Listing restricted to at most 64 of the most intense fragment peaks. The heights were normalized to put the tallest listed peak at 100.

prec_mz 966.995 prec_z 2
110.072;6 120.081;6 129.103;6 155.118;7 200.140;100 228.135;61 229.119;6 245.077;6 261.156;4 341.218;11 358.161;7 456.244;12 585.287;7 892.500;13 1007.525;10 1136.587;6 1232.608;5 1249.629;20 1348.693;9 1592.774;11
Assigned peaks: y2 261.156; y7 892.500; y8 1007.525; y10 1249.629; y11 1348.693; y13 1592.774; b2 228.135; b3 341.218; b4 456.244; b5 585.287; y1-H2O 129.103; y10-NH3 1232.608; a2 200.140; internal ID 229.119; internal DE 245.077; internal IDE 358.161; imm(F) 120.081
Sequences that fit: {"(+57.02)-GLIDEVNQDFTNRINK": "70%"}
Neutral mass: 1931.975 Da

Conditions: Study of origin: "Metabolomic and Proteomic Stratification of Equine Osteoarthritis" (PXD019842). Sample species: Equus caballus. Experimental condition: material: synovial fluid; extract: ProteoMiner depleted. Proteins were digested with trypsin. Instrument for these spectra: Q Exactive.